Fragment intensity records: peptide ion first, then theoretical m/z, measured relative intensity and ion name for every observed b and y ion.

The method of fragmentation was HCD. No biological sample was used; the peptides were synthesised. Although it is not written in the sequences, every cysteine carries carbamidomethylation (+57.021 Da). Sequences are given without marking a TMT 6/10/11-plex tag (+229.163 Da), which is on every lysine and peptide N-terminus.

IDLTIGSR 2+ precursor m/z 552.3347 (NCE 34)
175.119 41 y(1)
262.151 3 y(2)
319.172 6 y(3)
343.254 26 b(1)
432.257 7 y(4)
458.281 84 b(2)
533.304 8 y(5)
571.365 20 b(3)
646.388 100 y(6)
672.413 61 b(4)
761.415 44 y(7)
785.497 32 b(5)
842.518 28 b(6)
929.551 24 b(7)

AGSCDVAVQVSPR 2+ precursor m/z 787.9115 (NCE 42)
175.119 40 y(1)
272.172 58 y(2)
301.207 51 b(1)
358.229 23 b(2)
359.204 24 y(3)
428.256 1 y(8)^2+
445.261 17 b(3)
458.272 13 y(4)
586.331 10 y(5)
605.291 9 b(4)
685.399 6 y(6)
720.318 100 b(5)
756.436 11 y(7)
819.387 33 b(6)
855.505 40 y(8)
890.424 52 b(7)
970.532 4 y(9)
989.492 17 b(8)
1117.551 9 b(9)
1130.562 2 y(10)
1216.619 2 b(10)
1217.594 3 y(11)
1274.616 7 y(12)

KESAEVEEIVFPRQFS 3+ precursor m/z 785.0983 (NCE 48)
106.050 4 y(1)
253.118 1 y(2)
294.218 6 b(1)^2+
358.739 27 b(2)^2+
381.177 2 y(3)
402.255 32 b(3)^2+
437.774 24 b(4)^2+
502.295 100 b(5)^2+
537.278 4 y(4)
551.829 29 b(6)^2+
587.428 11 b(1)
616.350 36 b(7)^2+
634.331 21 y(5)
680.872 28 b(8)^2+
716.471 7 b(2)
781.399 8 y(6)
803.503 6 b(3)
874.540 5 b(4)
880.468 8 y(7)
993.552 5 y(8)
1003.582 12 b(5)
1102.651 3 b(6)
1122.594 3 y(9)
1231.693 5 b(7)
1251.637 2 y(10)
1350.705 2 y(11)
1360.736 3 b(8)
1550.785 1 y(13)

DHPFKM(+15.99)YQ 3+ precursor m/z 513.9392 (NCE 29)
147.076 4 y(1)
241.632 9 b(2)^2+
290.158 3 b(3)^2+
310.140 2 y(2)
345.197 27 b(1)
363.692 6 b(4)^2+
481.254 5 y(5)^2+
482.256 100 b(2)
529.781 39 y(6)^2+
542.321 19 b(5)^2+
598.310 1 y(7)^2+
615.839 6 b(6)^2+
697.371 3 b(7)^2+
814.433 6 y(4)
961.501 2 y(5)
1058.554 1 y(6)

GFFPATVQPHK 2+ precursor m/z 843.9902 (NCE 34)
287.192 15 b(1)
376.276 47 y(1)
434.260 48 b(2)
513.335 14 y(2)
553.830 8 y(8)^2+
581.328 68 b(3)
610.387 100 y(3)
738.446 15 y(4)
749.418 13 b(5)
837.514 6 y(5)
850.466 22 b(6)
938.562 7 y(6)
949.534 28 b(7)
1077.593 30 b(8)
1106.652 42 y(8)
1253.720 6 y(9)

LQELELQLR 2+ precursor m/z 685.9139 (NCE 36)
175.119 61 y(1)
288.203 7 y(2)
343.254 42 b(1)
416.262 6 y(3)
471.313 25 b(2)
529.346 43 y(4)
600.355 44 b(3)
658.388 9 y(5)
713.440 34 b(4)
771.472 28 y(6)
842.482 100 b(5)
900.515 22 y(7)
955.566 39 b(6)
1028.573 50 y(8)
1083.625 30 b(7)

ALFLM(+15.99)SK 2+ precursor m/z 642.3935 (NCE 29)
301.207 91 b(1)
362.217 4 y(4)^2+
376.276 29 y(1)
414.291 100 b(2)
463.308 37 y(2)
492.293 4 y(6)^2+
561.360 78 b(3)
674.444 56 b(4)
723.427 35 y(4)
821.479 13 b(5)
870.496 35 y(5)
908.511 4 b(6)
983.580 27 y(6)

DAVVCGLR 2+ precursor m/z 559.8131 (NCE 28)
175.119 100 y(1)
288.203 3 y(2)
345.197 50 b(1)
416.234 20 b(2)
505.255 9 y(4)
515.303 47 b(3)
604.324 17 y(5)
614.371 47 b(4)
703.392 13 y(6)
774.429 55 y(7)
831.423 47 b(6)
944.507 27 b(7)

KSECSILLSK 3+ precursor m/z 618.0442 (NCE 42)
294.218 5 b(1)^2+
337.734 6 b(2)^2+
376.276 30 y(1)
402.255 22 b(3)^2+
445.300 2 y(6)^2+
463.308 71 y(2)
482.270 38 b(4)^2+
525.786 100 b(5)^2+
576.392 50 y(3)
582.328 48 b(6)^2+
587.428 6 b(1)
638.870 30 b(7)^2+
674.460 2 b(2)
689.476 34 y(4)
695.412 5 b(8)^2+
738.928 1 b(9)^2+
802.560 5 y(5)
803.503 4 b(3)
889.592 4 y(6)
963.533 2 b(4)
1049.623 3 y(7)
1050.565 8 b(5)
1163.649 5 b(6)
1265.697 2 y(9)
1276.734 3 b(7)

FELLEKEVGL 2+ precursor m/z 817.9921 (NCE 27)
377.239 15 b(1)
506.281 19 b(2)
609.879 16 b(6)^2+
619.365 11 b(3)
674.400 55 b(7)^2+
723.934 100 b(8)^2+
732.449 11 b(4)
752.445 26 b(9)^2+
774.492 14 y(5)
861.492 11 b(5)
903.535 8 y(6)
1016.619 6 y(7)
1258.746 5 y(9)

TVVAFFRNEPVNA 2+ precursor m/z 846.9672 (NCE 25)
204.098 10 y(2)
400.219 25 y(4)
525.819 7 b(7)^2+
582.840 10 b(8)^2+
600.392 24 b(4)
647.361 100 b(9)^2+
695.888 10 b(10)^2+
745.422 59 b(11)^2+
747.460 12 b(5)
799.406 6 y(7)
802.443 94 b(12)^2+
894.529 8 b(6)
946.474 10 y(8)
1093.542 20 y(9)
1293.715 15 b(9)

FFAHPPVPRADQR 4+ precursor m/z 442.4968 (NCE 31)
175.119 10 y(1)
303.178 74 y(2)
313.510 3 y(8)^3+
345.861 41 y(9)^3+
366.705 12 b(4)^2+
371.701 7 y(6)^2+
377.239 10 b(1)
391.548 1 y(10)^3+
415.232 2 b(5)^2+
469.762 80 y(8)^2+
488.936 3 b(11)^3+
513.292 3 b(7)^2+
518.288 92 y(9)^2+
524.307 34 b(2)
586.818 2 y(10)^2+
595.344 100 b(3)
695.871 1 y(12)^2+
732.403 21 b(4)
742.395 2 y(6)
938.517 1 y(8)